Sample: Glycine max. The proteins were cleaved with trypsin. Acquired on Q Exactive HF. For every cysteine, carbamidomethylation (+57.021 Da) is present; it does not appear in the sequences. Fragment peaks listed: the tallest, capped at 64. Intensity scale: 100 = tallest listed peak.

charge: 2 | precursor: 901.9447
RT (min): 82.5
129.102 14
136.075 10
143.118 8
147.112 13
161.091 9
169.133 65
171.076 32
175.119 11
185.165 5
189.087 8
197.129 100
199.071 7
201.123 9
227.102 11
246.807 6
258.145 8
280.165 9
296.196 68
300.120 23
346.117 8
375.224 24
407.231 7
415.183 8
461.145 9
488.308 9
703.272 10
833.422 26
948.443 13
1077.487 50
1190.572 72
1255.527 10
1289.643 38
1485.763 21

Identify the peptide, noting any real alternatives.
#1 TSEPVVIEDCGQIVEK	high, 99%

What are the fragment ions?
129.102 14 y1-H2O
136.075 10 unknown
143.118 8 unknown
147.112 13 y1
161.091 9 a2
169.133 65 internal PV-CO
171.076 32 b2-H2O
175.119 11 unknown
185.165 5 unknown
189.087 8 b2
197.129 100 internal PV
199.071 7 unknown
201.123 9 unknown
227.102 11 internal EP
246.807 6 unknown
258.145 8 y2-H2O
280.165 9 unknown
296.196 68 internal PVV
300.120 23 b3-H2O
346.117 8 internal CGQ
375.224 24 y3
407.231 7 unknown
415.183 8 b4
461.145 9 internal DCGQ
488.308 9 y4
703.272 10 unknown
833.422 26 y7
948.443 13 y8
1077.487 50 y9
1190.572 72 y10
1255.527 10 unknown
1289.643 38 y11
1485.763 21 y13

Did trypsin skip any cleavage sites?
The peptide contains none.